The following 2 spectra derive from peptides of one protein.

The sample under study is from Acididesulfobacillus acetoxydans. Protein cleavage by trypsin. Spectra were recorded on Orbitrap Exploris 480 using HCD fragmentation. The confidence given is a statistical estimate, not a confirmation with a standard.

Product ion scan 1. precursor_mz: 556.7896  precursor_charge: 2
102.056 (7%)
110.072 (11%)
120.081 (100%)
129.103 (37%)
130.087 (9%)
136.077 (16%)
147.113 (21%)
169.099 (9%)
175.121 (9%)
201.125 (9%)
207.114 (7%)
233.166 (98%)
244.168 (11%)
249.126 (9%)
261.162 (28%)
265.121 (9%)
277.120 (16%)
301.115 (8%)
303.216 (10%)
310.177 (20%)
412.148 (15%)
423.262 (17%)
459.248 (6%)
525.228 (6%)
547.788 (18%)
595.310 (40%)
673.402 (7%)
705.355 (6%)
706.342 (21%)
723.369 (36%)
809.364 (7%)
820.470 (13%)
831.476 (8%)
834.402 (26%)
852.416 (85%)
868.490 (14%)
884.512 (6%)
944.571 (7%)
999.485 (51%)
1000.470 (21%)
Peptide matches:
1. LFEQGDIYK	high
Marked peaks:
102.056 (7%) imm(E)
110.072 (11%) ?
120.081 (100%) imm(F)
129.103 (37%) y1-H2O
130.087 (9%) y1-NH3
136.077 (16%) imm(Y)
147.113 (21%) y1
169.099 (9%) ?
175.121 (9%) ?
201.125 (9%) ?
207.114 (7%) ?
233.166 (98%) a2
244.168 (11%) ?
249.126 (9%) int(FE-CO)
261.162 (28%) b2
265.121 (9%) ?
277.120 (16%) int(FE)
301.115 (8%) int(QGD)
303.216 (10%) ?
310.177 (20%) y2
412.148 (15%) ?
423.262 (17%) y3
459.248 (6%) ?
525.228 (6%) ?
547.788 (18%) precursor-H2O++
595.310 (40%) y5
673.402 (7%) ?
705.355 (6%) y6-H2O
706.342 (21%) y6-NH3
723.369 (36%) y6
809.364 (7%) ?
820.470 (13%) ?
831.476 (8%) ?
834.402 (26%) y7-H2O
852.416 (85%) y7
868.490 (14%) ?
884.512 (6%) ?
944.571 (7%) ?
999.485 (51%) y8
1000.470 (21%) ?

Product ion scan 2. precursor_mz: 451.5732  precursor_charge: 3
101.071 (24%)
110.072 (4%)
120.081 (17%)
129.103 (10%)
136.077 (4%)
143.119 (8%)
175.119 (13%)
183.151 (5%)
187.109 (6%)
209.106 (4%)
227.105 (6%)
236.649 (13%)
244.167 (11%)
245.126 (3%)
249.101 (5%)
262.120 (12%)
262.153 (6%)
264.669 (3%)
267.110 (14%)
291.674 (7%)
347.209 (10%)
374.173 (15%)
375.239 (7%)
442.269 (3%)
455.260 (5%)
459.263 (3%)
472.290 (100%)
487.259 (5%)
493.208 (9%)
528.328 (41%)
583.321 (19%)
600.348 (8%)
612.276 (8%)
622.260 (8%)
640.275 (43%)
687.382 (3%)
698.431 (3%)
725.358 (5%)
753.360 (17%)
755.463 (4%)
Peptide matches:
1. EHPEFIQPLSR	high
Marked peaks:
101.071 (24%) imm(Q)
110.072 (4%) imm(H)
120.081 (17%) imm(F)
129.103 (10%) ?
136.077 (4%) ?
143.119 (8%) ?
175.119 (13%) y1
183.151 (5%) ?
187.109 (6%) ?
209.106 (4%) ?
227.105 (6%) int(PE)
236.649 (13%) y4++
244.167 (11%) ?
245.126 (3%) y2-NH3
249.101 (5%) b2-H2O
262.120 (12%) ?
262.153 (6%) y2
264.669 (3%) ?
267.110 (14%) b2
291.674 (7%) y5-H2O++
347.209 (10%) ?
374.173 (15%) int(PEF)
375.239 (7%) y3
442.269 (3%) ?
455.260 (5%) y4-NH3
459.263 (3%) ?
472.290 (100%) y4
487.259 (5%) int(PEFI)
493.208 (9%) b4
528.328 (41%) ?
583.321 (19%) y5-NH3
600.348 (8%) y5
612.276 (8%) ?
622.260 (8%) b5-H2O
640.275 (43%) b5
687.382 (3%) ?
698.431 (3%) ?
725.358 (5%) ?
753.360 (17%) b6
755.463 (4%) ?

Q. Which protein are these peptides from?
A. Methionine--tRNA ligase (metG, A0A8S0WVU4).

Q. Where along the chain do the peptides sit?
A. LFEQGDIYK (140-148), EHPEFIQPLSR (207-217).

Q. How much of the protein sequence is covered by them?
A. 20/709 residues (3%).